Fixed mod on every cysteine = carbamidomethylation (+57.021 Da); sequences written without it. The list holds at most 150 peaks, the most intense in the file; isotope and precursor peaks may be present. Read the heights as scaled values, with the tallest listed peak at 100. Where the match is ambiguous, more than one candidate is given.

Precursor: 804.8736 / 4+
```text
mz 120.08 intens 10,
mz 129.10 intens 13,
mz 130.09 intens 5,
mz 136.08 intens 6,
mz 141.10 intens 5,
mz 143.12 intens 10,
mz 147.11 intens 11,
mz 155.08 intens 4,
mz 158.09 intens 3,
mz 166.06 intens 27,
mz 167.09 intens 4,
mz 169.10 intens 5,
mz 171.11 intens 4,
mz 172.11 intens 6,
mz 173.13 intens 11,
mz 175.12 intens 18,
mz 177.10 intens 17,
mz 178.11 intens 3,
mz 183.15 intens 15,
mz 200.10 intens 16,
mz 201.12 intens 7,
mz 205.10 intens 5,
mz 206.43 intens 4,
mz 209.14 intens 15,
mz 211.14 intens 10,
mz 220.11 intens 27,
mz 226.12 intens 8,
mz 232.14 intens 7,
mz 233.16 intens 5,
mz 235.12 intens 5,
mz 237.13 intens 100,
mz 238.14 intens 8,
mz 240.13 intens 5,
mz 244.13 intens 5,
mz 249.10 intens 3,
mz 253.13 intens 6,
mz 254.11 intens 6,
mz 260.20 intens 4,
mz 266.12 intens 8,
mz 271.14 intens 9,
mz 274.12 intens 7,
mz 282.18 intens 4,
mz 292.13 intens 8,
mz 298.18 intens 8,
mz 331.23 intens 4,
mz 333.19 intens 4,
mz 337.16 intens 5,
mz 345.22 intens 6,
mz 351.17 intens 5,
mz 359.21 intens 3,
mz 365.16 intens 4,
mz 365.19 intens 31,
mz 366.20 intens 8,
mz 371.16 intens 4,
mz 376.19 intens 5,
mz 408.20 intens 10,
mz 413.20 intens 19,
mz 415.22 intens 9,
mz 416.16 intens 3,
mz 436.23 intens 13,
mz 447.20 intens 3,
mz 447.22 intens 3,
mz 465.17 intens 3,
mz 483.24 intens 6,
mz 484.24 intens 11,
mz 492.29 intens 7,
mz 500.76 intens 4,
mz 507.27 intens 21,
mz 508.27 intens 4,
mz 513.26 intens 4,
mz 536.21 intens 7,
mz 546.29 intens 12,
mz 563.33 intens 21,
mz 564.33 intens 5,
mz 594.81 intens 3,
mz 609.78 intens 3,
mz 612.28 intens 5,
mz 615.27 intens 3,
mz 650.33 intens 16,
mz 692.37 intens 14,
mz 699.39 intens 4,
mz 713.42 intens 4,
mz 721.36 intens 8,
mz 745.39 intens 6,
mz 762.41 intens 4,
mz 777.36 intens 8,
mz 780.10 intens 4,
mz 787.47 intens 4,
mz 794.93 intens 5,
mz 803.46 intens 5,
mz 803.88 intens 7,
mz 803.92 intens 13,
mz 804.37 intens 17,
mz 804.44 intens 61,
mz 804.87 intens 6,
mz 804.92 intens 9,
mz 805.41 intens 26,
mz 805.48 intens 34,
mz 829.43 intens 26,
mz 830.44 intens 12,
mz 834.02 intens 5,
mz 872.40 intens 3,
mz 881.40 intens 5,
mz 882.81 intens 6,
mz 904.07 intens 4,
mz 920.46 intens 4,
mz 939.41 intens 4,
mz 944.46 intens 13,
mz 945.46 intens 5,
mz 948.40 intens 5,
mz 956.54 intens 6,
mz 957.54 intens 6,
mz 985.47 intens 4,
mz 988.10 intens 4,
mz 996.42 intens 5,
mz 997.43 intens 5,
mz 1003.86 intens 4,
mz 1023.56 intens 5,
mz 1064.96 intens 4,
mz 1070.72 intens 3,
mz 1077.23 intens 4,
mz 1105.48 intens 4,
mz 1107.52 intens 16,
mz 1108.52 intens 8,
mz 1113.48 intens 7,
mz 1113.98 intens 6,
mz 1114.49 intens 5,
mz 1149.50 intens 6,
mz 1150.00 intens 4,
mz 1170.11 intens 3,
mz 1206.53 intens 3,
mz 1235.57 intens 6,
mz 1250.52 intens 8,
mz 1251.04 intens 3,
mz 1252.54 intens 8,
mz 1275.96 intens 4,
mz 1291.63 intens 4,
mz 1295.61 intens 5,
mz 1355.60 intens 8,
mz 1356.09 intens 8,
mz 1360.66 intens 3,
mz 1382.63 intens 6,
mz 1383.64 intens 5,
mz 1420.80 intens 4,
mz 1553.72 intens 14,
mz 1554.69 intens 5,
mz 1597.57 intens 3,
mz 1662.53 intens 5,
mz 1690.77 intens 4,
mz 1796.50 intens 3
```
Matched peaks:
| m/z | ion |
|---|---|
| 175.12 | y1 +R |
| 232.14 | y2 +G |
| 345.22 | y3 +L |
| 492.29 | y4 +F |
| 563.33 | y5 +A |
| 692.37 | y6 +E |
| 829.43 | y7 +H |
| 415.22 | y7^2+ |
| 944.46 | y8 +D |
| 1107.52 | y9 +Y |
| 1235.57 | y10 +Q |
| 1382.63 | y11 +F |
| 1553.72 | y13 +GN |
| 777.36 | y13^2+ |
| 1690.77 | y14 +H |
| 881.40 | y15^2+ +A |
| 996.42 | y17^2+ +DD |
| 1064.96 | y18^2+ +H |
| 1113.48 | y19^2+ +P |
| 1206.53 | y21^2+ +DA |
| 237.13 | b2 +VH |
| 365.19 | b3 +Q |
| 436.23 | b4 +A |
| 507.27 | b5 +A |
| 359.21 | b7^2+ +PL |
| 447.22 | b13^3+ |
| 158.09 | y1-17 |
| 609.78 | y10-17^2+ |
| 872.40 | y15-18^2+ |
| 699.39 | b7-18 |
| 209.14 | a2 |
| 141.10 | internal-AP-28 |
| 143.12 | internal-LG-28 |
| 169.10 | internal-AP |
| 171.11 | internal-LG |
| 172.11 | internal-QA-28 |
| 173.13 | internal-LS-28 |
| 183.15 | internal-PL-28 |
| 200.10 | internal-QA |
| 201.12 | internal-LS |
| 211.14 | internal-PL |
| 235.12 | internal-PH |
| 240.13 | internal-AAP |
| 266.12 | internal-HQ |
| 271.14 | internal-QAA |
| 282.18 | internal-APL |
| 292.13 | internal-QY |
| 298.18 | internal-PLS |
| 337.16 | internal-HQA |
| 371.16 | internal-SDAP |
| 408.20 | internal-HQAA |
| 413.20 | internal-PLSD |
| 416.16 | internal-YDH |
| 447.20 | internal-GNFQ |
| 465.17 | internal-PHDD |
| 484.24 | internal-PLSDA |
| 536.21 | internal-PHDDA |
| 120.08 | Imm-F |
| 136.08 | Imm-Y |
| 238.14 | b2 iso1 |
| 366.20 | b3 iso1 |
| 508.27 | b5 iso1 |
| 564.33 | y5 iso1 |
| 830.44 | y7 iso1 |
| 945.46 | y8 iso1 |
| 1113.98 | y19^2+ iso1 |
| 1114.49 | y19^2+ iso2 |
| 1383.64 | y11 iso1 |
Putative peptide: VHQAAPLSDAPHDDAHGNFQYDHEAFLGR picked at isotope +1
Conf.: 90%
Modifications: none
Molecular formula: C141H199N43O45
Theoretical neutral mass: 3214.4605 Da
Cleavages seen: 24 of 28
Source protein: Reticulocalbin-3 (RCN3, Q96D15)
Precursor neutral mass: 3215.465 Da (M+1 peak)

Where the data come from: The material is from Homo sapiens. Recorded for this sample: clinical group: histologically normal; time: fetal; material: placenta; extract: basic reversed-phase peptide fractionation; method: basic reversed-phase fractionation, LTQ Orbitrap Elite; fraction: 07. Proteolysis was carried out with trypsin. Fragmentation was done with HCD.